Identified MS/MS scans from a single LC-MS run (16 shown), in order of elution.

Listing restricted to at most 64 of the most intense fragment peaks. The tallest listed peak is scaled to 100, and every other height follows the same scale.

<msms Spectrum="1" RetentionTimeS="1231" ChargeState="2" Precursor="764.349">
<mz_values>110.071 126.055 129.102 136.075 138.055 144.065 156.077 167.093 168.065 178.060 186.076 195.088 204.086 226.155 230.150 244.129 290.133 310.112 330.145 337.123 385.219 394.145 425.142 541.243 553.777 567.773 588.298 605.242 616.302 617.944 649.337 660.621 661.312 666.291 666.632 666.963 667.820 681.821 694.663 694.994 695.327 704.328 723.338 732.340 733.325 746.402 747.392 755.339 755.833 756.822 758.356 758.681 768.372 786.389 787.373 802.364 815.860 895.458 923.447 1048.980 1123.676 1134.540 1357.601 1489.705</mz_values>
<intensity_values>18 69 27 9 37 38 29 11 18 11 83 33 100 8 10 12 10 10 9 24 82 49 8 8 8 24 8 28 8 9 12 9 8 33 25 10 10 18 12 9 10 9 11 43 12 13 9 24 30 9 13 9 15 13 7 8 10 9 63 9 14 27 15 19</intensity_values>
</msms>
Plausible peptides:
#1 ESYLRHHPNPMM[Oxidation] - 0.90
#2 ESYLRHHPNPM[Oxidation]M - 0.10
Localization is not certain.
Monoisotopic mass: 1526.6759 Da
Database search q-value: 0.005
Protein: PDZ and LIM domain protein 3 isoform X1 (LOC103517780, A0A1S3DG36)
Annotation (first sequence):
y3 +PMM[Oxidation] 394.145
y5 +PN 605.242
b5 649.337
b6 +H 786.389
b7 +H 923.447
b9 +PN 1134.540
b9++ 567.773
b10++ +P 616.302
b11++ +M 681.821
y3-CH4SO 330.145
y5-CH4SO 541.243
b6-H2O 768.372
a7 895.458
precursor-CH4SO++ 732.340
precursor-H2O++ 755.339
precursor-NH3++ 755.833
H immonium 110.071
Y immonium 136.075

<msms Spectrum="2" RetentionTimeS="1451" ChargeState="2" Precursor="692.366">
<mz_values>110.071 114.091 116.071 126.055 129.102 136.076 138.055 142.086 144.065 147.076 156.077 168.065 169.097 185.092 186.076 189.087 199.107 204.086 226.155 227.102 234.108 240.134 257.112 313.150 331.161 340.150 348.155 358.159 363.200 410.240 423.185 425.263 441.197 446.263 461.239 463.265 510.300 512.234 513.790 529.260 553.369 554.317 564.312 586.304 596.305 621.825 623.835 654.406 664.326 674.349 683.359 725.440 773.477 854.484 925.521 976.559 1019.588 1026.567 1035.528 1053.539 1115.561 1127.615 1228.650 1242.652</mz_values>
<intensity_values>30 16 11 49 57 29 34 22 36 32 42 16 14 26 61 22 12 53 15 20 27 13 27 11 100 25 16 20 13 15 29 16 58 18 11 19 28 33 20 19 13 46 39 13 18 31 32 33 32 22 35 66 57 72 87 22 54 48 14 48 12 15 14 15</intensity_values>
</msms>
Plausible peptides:
#1 [Acetyl]-VDTTAEATKRLH - 0.99
Monoisotopic mass: 1382.7154 Da
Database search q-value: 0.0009
Protein: Sorting nexin-3 (LOC103514182, A0A1S3D9U8)
Annotation:
y1 +H 156.077
y3 +RL 425.263
y5 +TK 654.406
y6 +A 725.440
y7 +E 854.484
y8 +A 925.521
y8++ 463.265
y9 +T 1026.567
y9++ 513.790
y10 +T 1127.615
y10++ 564.312
y11 +D 1242.652
y11++ 621.825
b1 +[Acetyl]-V 142.086
b2 +D 257.112
b3 +T 358.159
b10 1115.561
b11 +L 1228.650
b3-H2O 340.150
b4-H2O 441.197
b5-H2O 512.234
a1 114.091
precursor-H2O++ 683.359
H immonium 110.071

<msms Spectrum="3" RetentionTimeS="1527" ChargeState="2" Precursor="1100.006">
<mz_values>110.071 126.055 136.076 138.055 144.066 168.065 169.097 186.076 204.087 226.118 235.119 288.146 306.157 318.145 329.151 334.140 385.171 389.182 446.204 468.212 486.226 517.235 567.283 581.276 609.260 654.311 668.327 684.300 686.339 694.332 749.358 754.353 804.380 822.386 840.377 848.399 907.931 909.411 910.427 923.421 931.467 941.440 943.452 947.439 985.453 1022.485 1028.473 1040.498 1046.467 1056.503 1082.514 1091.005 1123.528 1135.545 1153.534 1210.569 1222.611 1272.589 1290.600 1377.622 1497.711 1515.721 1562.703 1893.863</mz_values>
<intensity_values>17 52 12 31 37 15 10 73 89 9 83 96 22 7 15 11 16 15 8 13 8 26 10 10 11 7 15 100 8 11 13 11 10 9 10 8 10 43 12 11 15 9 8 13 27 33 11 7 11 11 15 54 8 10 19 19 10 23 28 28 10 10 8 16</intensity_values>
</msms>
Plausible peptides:
#1 HPAPAYGQPAYHPQPGYAGYG - 0.90
Monoisotopic mass: 2197.9970 Da
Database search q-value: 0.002
Annotation:
y7 684.300
y9 +PQ 909.411
y10 +H 1046.467
y13 +PAY 1377.622
y15 +GQ 1562.703
y18 +PAY 1893.863
y18++ 947.439
b2 +HP 235.119
b3 +A 306.157
b7 694.332
b8 +Q 822.386
b11 +PAY 1153.534
b12 +H 1290.600
b14 +PQ 1515.721
b3-H2O 288.146
b8-H2O 804.380
b11-H2O 1135.545
b12-H2O 1272.589
b14-H2O 1497.711
b14-H2O++ 749.358
b17-H2O++ 907.931
b18-H2O++ 943.452
precursor-H2O++ 1091.005
int. PA 169.097
int. QP 226.118
int. PGY 318.145
int. PAYG 389.182
int. YGQP 446.204
H immonium 110.071
Y immonium 136.076

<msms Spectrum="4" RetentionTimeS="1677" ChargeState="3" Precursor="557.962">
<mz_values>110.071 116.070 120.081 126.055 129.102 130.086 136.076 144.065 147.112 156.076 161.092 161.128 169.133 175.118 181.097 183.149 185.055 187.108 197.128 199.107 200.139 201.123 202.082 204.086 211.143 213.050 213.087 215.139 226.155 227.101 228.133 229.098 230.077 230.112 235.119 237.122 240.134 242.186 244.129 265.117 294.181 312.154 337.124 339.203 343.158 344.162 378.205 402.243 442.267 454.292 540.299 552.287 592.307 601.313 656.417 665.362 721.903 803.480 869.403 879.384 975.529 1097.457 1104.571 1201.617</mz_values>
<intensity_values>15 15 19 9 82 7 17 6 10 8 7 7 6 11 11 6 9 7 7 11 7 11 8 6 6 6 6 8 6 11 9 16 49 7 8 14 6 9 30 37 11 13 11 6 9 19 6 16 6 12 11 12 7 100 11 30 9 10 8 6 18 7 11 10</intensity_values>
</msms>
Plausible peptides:
#1 DNLKPEGEFERPIK - 0.90
Monoisotopic mass: 1670.8628 Da
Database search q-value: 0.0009
Annotation:
y1 +K 147.112
y8 975.529
y9 +E 1104.571
y10 +P 1201.617
y10++ 601.313
y11++ +K 665.362
y12++ +L 721.903
b2 +DN 230.077
b3 +L 343.158
y1-H2O 129.102
y1-NH3 130.086
y2-H2O 242.186
y10-H2O++ 592.307
b2-NH3 213.050
a2 202.082
precursor-NH3+++ 552.287
F immonium 120.081

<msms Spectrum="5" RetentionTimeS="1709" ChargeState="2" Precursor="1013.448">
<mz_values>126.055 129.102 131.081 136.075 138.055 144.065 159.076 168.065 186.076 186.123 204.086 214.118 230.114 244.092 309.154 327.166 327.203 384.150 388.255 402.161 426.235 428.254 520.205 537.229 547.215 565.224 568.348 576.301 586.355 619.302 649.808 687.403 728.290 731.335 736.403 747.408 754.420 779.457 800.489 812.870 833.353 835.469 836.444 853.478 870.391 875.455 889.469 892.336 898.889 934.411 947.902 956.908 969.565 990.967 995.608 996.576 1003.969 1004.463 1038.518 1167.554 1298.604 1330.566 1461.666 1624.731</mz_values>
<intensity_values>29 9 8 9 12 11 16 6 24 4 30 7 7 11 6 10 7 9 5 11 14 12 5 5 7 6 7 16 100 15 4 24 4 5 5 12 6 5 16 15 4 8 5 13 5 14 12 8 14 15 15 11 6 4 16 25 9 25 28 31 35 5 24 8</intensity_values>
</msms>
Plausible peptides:
#1 SAAGDYYMEYQKRESDI - 0.99
Monoisotopic mass: 2024.8786 Da
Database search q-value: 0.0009
Protein: Uncharacterized protein LOC103513672 isoform X1 (LOC103513672, A0A1S3D8Q0)
Annotation:
y5 619.302
y6 +K 747.408
y7 +Q 875.455
y8 +Y 1038.518
y9 +E 1167.554
y10 +M 1298.604
y10++ 649.808
y11 +Y 1461.666
y11++ 731.335
y12 +Y 1624.731
y12++ 812.870
y13++ +D 870.391
y14++ +G 898.889
y15++ +A 934.411
b2 +SA 159.076
b3 +A 230.114
b5 +GD 402.161
b6 +Y 565.224
b7 +Y 728.290
b16++ 947.902
b5-H2O 384.150
b6-H2O 547.215
a2 131.081
a6 537.229
int. AGD 244.092
Y immonium 136.075

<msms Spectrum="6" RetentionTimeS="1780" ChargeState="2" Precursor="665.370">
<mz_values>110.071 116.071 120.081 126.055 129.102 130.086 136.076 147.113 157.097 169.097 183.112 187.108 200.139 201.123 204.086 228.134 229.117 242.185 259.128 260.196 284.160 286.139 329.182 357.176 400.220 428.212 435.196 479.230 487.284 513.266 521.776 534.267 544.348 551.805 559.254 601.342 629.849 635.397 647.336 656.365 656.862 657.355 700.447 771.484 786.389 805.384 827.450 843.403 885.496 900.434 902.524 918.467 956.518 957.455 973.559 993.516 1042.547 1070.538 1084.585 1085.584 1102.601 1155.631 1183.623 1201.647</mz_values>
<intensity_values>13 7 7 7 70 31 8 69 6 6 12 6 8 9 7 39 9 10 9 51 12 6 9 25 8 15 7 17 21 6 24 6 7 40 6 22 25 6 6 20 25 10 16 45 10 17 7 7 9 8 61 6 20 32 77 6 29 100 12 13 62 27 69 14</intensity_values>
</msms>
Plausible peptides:
#1 AGVEAMARNGLLK - 0.99
Monoisotopic mass: 1328.7235 Da
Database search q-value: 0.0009
Annotation:
y1 +K 147.113
y2 +L 260.196
y5 +NGL 544.348
y6 +R 700.447
y7 +A 771.484
y8 +M 902.524
y9 +A 973.559
y9++ 487.284
y10 +E 1102.601
y10++ 551.805
y11++ +V 601.342
y12++ +G 629.849
b3 +AGV 228.134
b4 +E 357.176
b5 +A 428.212
b6 +M 559.254
b8 +AR 786.389
b9 +N 900.434
b10 +G 957.455
b10++ 479.230
b11 +L 1070.538
b12 +L 1183.623
y1-H2O 129.102
y1-NH3 130.086
y2-H2O 242.185
y8-NH3 885.496
y10-H2O 1084.585
y10-NH3 1085.584
a3 200.139
a4 329.182
a5 400.220
a11 1042.547
a12 1155.631
precursor-H2O++ 656.365
int. GV 157.097
int. VE-CO 201.123
int. VE 229.117
int. GVE 286.139
precursor-H2O++ 13C 656.862

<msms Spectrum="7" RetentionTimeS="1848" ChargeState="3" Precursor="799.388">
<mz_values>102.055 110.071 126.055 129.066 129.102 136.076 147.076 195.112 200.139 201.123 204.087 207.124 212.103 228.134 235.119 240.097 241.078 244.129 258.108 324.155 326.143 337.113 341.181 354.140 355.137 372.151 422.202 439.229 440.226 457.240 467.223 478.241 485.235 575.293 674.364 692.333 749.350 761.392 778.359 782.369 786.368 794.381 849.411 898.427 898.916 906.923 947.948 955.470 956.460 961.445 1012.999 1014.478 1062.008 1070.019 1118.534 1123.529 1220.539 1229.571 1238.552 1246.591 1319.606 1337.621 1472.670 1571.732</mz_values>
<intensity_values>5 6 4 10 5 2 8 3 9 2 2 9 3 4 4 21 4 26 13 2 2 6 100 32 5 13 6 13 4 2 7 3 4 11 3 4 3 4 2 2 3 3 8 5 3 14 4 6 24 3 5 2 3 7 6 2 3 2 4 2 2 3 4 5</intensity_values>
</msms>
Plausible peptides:
#1 EQNIVDSINHQYGHSVPHPPQ - 0.99
Monoisotopic mass: 2395.1305 Da
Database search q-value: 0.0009
Protein: PDZ and LIM domain protein 3 isoform X1 (LOC103517780, A0A1S3DG36)
Annotation:
y1 +Q 147.076
y2 +P 244.129
y3 +P 341.181
y4 +H 478.241
y5 +P 575.293
y6 +V 674.364
y7 +S 761.392
y9 +GH 955.470
y10 +Y 1118.534
y11 +Q 1246.591
y12++ +H 692.333
y13++ +N 749.350
y15++ +SI 849.411
y16++ +D 906.923
y17++ +V 956.460
y18++ +I 1012.999
y19++ +N 1070.019
b2 +EQ 258.108
b3 +N 372.151
b4 +I 485.235
b7 +VDS 786.368
y1-H2O 129.066
y3-NH3 324.155
y11-NH3 1229.571
y17-NH3++ 947.948
b2-H2O 240.097
b2-NH3 241.078
b3-H2O 354.140
b4-H2O 467.223
a1 102.055
a4 457.240
int. PP 195.112
int. NI-CO 200.139
int. SI 201.123
int. PH-CO 207.124
int. NI 228.134
int. PH 235.119
H immonium 110.071
Y immonium 136.076

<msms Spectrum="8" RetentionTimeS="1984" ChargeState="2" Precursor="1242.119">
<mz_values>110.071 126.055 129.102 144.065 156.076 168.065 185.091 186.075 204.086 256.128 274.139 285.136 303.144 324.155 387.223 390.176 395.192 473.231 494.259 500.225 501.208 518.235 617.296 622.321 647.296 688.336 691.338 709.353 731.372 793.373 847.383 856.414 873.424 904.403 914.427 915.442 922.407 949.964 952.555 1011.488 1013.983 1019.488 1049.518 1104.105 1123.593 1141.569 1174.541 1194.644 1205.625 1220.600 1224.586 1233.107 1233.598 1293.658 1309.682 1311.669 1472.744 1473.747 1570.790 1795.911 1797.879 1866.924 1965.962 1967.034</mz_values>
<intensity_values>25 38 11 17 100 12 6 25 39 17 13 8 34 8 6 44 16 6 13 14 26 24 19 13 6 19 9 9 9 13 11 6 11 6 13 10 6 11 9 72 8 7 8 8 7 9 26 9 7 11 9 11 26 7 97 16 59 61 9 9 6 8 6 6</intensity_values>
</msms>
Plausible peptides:
#1 TTAIAGAPIRGNADYPPEAVQSFH - 0.99
Monoisotopic mass: 2482.2241 Da
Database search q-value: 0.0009
Protein: Death-associated protein 1 (LOC103518836, A0A1S3DJB6)
Annotation:
y1 +H 156.076
y2 +F 303.144
y3 +S 390.176
y4 +Q 518.235
y5 +V 617.296
y6 +A 688.336
y8 +PE 914.427
y9 +P 1011.488
y10 +Y 1174.541
b3 +TTA 274.139
b4 +I 387.223
b10 952.555
b13 +GNA 1194.644
b14 +D 1309.682
b15 +Y 1472.744
b18 +PPE 1795.911
b19 +A 1866.924
y2-H2O 285.136
y4-H2O 500.225
y4-NH3 501.208
b2-H2O 185.091
b3-H2O 256.128
precursor-H2O++ 1233.107
precursor-NH3++ 1233.598
int. PPE 324.155
int. PPEA 395.192
int. PPEAV 494.259
int. PPEAVQ 622.321
H immonium 110.071
b15 13C 1473.747

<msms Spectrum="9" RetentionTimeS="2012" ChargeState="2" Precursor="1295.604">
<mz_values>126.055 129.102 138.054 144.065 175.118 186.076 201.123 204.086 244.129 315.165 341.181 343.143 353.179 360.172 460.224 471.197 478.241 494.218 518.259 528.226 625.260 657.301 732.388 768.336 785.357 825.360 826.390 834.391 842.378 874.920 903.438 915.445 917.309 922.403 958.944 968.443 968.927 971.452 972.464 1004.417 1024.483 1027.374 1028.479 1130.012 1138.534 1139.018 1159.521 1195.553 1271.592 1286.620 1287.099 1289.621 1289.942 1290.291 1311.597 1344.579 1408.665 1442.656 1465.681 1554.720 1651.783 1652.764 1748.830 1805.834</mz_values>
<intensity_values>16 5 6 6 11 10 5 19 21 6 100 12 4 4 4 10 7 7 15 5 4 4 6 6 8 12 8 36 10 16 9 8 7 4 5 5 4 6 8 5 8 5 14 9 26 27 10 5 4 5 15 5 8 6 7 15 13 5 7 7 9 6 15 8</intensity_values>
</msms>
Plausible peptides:
#1 SLNPMNQGPPPIGQMGHPMQHPPQ - 0.99
Monoisotopic mass: 2589.2039 Da
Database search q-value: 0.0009
Protein: Hepatocyte growth factor-regulated tyrosine kinase substrate (LOC103509025, A0A3Q0ISM2)
Annotation:
y2 +PQ 244.129
y3 +P 341.181
y4 +H 478.241
y7 +PMQ 834.391
y8 +H 971.452
y9 +G 1028.479
y10 +M 1159.521
y12 +GQ 1344.579
y14 +PI 1554.720
y15 +P 1651.783
y15++ 826.390
y16 +P 1748.830
y16++ 874.920
y17 +G 1805.834
y17++ 903.438
y19++ +NQ 1024.483
y21++ +PM 1138.534
y22++ +N 1195.553
b2 +SL 201.123
b3 +N 315.165
b6 +PMN 657.301
b7 +Q 785.357
b8 +G 842.378
y18-NH3++ 958.944
y21-NH3++ 1130.012
b7-NH3 768.336
b8-NH3 825.360
b9-NH3 922.403
precursor-H2O++ 1286.620
precursor-NH3++ 1287.099
int. NPM 343.143
int. HPMQ 494.218
int. PMNQG 528.226

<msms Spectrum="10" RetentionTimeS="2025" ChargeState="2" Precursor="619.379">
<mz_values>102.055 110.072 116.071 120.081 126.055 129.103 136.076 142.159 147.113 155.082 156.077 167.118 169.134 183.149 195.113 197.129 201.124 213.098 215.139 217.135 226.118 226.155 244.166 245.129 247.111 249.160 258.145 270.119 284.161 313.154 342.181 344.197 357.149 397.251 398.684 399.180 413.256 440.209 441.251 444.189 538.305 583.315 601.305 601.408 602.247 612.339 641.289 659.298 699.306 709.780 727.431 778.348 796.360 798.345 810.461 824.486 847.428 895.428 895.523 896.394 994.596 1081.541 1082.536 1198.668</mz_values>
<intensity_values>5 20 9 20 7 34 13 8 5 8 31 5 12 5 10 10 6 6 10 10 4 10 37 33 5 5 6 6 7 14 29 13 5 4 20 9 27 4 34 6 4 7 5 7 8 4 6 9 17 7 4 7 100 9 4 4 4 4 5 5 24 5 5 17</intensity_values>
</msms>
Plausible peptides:
#1 PGLSEKVLAVPK - 0.90
Monoisotopic mass: 1236.7442 Da
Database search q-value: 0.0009
Annotation:
y1 +K 147.113
y2 +P 244.166
b2 +PG 155.082
b6 612.339
b8 +VL 824.486
b9 +A 895.523
b10 +V 994.596
y1-H2O 129.103
y2-H2O 226.155
y4-NH3 397.251
E immonium 102.055

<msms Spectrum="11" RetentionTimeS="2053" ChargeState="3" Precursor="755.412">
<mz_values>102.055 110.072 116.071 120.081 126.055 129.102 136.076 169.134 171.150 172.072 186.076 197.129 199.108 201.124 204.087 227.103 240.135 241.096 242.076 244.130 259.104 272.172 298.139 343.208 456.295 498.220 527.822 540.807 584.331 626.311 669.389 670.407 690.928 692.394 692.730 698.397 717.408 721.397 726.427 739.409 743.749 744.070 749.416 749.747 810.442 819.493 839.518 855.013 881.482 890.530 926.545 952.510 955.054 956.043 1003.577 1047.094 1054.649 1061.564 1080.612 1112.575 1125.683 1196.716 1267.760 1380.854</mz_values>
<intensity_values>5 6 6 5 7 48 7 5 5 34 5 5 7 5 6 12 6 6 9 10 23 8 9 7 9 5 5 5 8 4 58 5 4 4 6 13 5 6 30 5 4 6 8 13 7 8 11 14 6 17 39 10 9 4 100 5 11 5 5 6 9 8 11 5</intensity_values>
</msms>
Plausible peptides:
#1 NGSPEAAEKLAAAKSIGNVLAPR - 0.90
Monoisotopic mass: 2263.2284 Da
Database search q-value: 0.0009
Protein: Bromodomain-containing protein DDB_G0280777-like (LOC103516964, A0A3Q0JDI8)
Annotation:
y2 +PR 272.172
y3 +A 343.208
y4 +L 456.295
y7 +GNV 726.427
y8 +I 839.518
y9 +S 926.545
y10 +K 1054.649
y10++ 527.822
y11 +A 1125.683
y12 +A 1196.716
y13 +A 1267.760
y14 +L 1380.854
y14++ 690.928
y16++ +EK 819.493
y17++ +A 855.013
y18++ +A 890.530
y19++ +E 955.054
y20++ +P 1003.577
y20+++ 669.389
y21++ +S 1047.094
y21+++ 698.397
y22+++ +G 717.408
b2 +NG 172.072
b3 +S 259.104
b3-H2O 241.096
b3-NH3 242.076
b20-H2O++ 952.510
precursor-H2O+++ 749.416
precursor-NH3+++ 749.747
int. PE-CO 199.108
int. SI 201.124
int. PE 227.103
int. PEA 298.139
int. PEAAE 498.220
E immonium 102.055

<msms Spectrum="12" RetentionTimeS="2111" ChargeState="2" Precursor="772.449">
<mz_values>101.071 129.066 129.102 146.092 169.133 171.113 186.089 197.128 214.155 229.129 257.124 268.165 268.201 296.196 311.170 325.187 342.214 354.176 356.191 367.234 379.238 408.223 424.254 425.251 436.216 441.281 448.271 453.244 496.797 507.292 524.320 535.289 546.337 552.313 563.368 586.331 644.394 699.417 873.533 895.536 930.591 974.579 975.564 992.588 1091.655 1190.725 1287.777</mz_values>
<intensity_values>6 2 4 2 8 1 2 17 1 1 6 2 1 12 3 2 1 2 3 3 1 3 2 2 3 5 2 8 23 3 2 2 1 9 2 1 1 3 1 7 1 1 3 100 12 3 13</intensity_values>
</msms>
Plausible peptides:
#1 AGQPVVPPVIRPGGVT - 0.99
Monoisotopic mass: 1542.8882 Da
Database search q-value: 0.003
Protein: Kinesin heavy chain (LOC103508915, A0A3Q0IWX6)
Annotation:
y6 586.331
y7 +I 699.417
y9 +PV 895.536
y9++ 448.271
y10 +P 992.588
y10++ 496.797
y11 +V 1091.655
y11++ 546.337
y12 +V 1190.725
y13 +P 1287.777
y13++ 644.394
b2 +AG 129.066
b3 +Q 257.124
b4 +P 354.176
b5 +V 453.244
b6 +V 552.313
y10-H2O 974.579
y10-NH3 975.564
b5-NH3 436.216
b6-NH3 535.289
a2 101.071
a3 229.129
a5 425.251
a6 524.320
int. PV-CO 169.133
int. GQ 186.089
int. PV 197.128
int. PVV 296.196
int. PGGV 311.170
int. QPV 325.187
int. QPVV 424.254
int. PPVIR 563.368

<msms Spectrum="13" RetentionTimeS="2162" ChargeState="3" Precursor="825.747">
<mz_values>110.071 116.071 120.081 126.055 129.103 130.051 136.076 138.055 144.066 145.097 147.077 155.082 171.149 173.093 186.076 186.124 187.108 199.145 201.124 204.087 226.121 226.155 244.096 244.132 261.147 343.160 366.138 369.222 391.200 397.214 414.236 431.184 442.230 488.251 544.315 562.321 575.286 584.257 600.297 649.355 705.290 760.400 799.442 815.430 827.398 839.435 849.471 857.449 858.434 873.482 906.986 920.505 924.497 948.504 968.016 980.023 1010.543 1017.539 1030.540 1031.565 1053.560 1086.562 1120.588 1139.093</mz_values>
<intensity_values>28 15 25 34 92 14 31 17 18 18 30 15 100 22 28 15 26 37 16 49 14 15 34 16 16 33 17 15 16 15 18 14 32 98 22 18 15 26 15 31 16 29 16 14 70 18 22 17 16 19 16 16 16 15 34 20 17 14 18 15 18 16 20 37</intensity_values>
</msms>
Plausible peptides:
#1 ATDQTFVDKLM[Oxidation]AQHLGKSPPFQ - 0.99
Monoisotopic mass: 2474.2264 Da
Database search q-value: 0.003
Protein: Myosin heavy chain, muscle-like isoform X2 (LOC103524328, A0A3Q0JLG5)
Annotation:
y1 +Q 147.077
y3 +PF 391.200
y4 +P 488.251
y5 +S 575.286
y7 +GK 760.400
y8 +L 873.482
y9 +H 1010.543
y14++ 799.442
y17++ +FVD 980.023
y18++ +T 1030.540
b2 +AT 173.093
b15++ 858.434
y1-NH3 130.051
y10-H2O 1120.588
b2-H2O 155.082
a2 145.097
H immonium 110.071
F immonium 120.081

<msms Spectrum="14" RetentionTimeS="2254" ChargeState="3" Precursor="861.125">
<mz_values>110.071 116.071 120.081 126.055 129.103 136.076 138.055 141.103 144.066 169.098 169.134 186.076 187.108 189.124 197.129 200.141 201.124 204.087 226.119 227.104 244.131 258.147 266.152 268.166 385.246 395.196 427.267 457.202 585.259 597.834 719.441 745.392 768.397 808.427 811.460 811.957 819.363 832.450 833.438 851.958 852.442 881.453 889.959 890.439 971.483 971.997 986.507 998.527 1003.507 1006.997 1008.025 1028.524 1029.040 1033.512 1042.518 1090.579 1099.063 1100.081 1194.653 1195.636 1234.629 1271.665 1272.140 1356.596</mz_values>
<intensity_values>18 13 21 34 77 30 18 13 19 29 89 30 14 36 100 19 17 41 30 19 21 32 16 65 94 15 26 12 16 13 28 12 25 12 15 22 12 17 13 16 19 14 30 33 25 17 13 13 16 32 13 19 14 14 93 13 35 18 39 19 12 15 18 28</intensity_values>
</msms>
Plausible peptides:
#1 AKNIPEENKGIPETEQYAAIPVAV - 0.90
Monoisotopic mass: 2580.3435 Da
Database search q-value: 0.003
Protein: Proteasome subunit beta (LOC108252904, A0A1S4EGJ4)
Annotation:
y2 +AV 189.124
y4 +PV 385.246
b2 +AK 200.141
b4 +NI 427.267
b11 1194.653
b11++ 597.834
b16++ 889.959
b17++ +Y 971.483
b18++ +A 1006.997
b19++ +A 1042.518
b20++ +I 1099.063
b19-H2O++ 1033.512
int. GIP 268.166
Y immonium 136.076

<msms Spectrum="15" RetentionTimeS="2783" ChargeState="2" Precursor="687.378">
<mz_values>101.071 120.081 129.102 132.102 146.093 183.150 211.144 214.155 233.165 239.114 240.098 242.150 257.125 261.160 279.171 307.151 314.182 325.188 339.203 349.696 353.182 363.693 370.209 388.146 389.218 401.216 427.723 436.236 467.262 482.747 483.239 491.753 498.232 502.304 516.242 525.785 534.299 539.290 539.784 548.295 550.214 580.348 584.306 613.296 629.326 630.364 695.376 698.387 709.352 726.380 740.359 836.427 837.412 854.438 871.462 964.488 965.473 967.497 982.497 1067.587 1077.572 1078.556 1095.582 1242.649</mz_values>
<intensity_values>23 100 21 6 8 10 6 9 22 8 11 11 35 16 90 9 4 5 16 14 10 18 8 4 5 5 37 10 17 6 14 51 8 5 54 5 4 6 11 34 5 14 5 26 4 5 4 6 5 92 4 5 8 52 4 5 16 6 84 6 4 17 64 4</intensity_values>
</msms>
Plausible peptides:
#1 KNASDPIQQLFL - 0.99
Monoisotopic mass: 1372.7351 Da
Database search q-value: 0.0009
Annotation:
y1 +L 132.102
y2 +F 279.171
b3 +KNA 314.182
b4 +S 401.216
b5 +D 516.242
b6 +P 613.296
b6++ 307.151
b7 +I 726.380
b7++ 363.693
b8 +Q 854.438
b8++ 427.723
b9 +Q 982.497
b9++ 491.753
b10 +L 1095.582
b10++ 548.295
b11 +F 1242.649
y2-H2O 261.160
y4-H2O 502.304
b5-H2O 498.232
b7-NH3 709.352
b8-H2O 836.427
b8-NH3 837.412
b9-H2O 964.488
b9-NH3 965.473
b9-H2O++ 482.747
b9-NH3++ 483.239
b10-H2O 1077.572
b10-NH3 1078.556
b10-H2O++ 539.290
b10-NH3++ 539.784
a7 698.387
a10 1067.587
int. PI-CO 183.150
int. PI 211.144
int. IQ-CO 214.155
int. IQ 242.150
int. QQ 257.125
int. PIQ 339.203
int. IQQ 370.209
int. NASD 388.146
int. QLF 389.218
int. PIQQ 467.262
int. PIQQL 580.348
Q immonium 101.071
F immonium 120.081

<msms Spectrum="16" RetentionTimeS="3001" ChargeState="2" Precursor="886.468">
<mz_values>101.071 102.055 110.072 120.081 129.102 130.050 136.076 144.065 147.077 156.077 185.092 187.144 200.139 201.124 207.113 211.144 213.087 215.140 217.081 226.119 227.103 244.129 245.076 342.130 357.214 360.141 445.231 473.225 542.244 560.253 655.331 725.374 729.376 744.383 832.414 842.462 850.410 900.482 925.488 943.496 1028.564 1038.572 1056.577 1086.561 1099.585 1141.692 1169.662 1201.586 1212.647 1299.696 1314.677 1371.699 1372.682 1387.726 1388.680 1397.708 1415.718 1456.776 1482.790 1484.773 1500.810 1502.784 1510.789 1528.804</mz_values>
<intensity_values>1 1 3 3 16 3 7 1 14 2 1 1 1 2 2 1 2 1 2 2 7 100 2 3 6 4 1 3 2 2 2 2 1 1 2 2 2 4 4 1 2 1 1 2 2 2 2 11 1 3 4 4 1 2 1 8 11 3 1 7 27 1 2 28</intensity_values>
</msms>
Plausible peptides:
#1 [Acetyl]-TTDISLARWDLTLPQ - 0.99
Monoisotopic mass: 1770.9152 Da
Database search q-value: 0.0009
Protein: Spectrin beta chain (LOC103507435, A0A1S3CZ92)
Annotation:
y1 +Q 147.077
y2 +P 244.129
y3 +L 357.214
y8 1028.564
y9 +A 1099.585
y11 +SL 1299.696
b1 +[Acetyl]-T 144.065
b3 +TD 360.141
b4 +I 473.225
b5 +S 560.253
b7 +LA 744.383
b8 +R 900.482
b9 +W 1086.561
b10 +D 1201.586
b11 +L 1314.677
b12 +T 1415.718
b13 +L 1528.804
y1-NH3 130.050
y2-H2O 226.119
b2-H2O 227.103
b3-H2O 342.130
b5-H2O 542.244
b6-H2O 655.331
b12-H2O 1397.708
b13-H2O 1510.789
a4 445.231
a12 1387.726
a13 1500.810
int. LT-CO 187.144
int. IS 201.124
int. LP 211.144
int. LT 215.140
int. TD 217.081
Q immonium 101.071

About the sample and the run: The sample material stems from Diaphorina citri. Protease treatment was omitted before the peptides were measured. Measured on Orbitrap Fusion Lumos.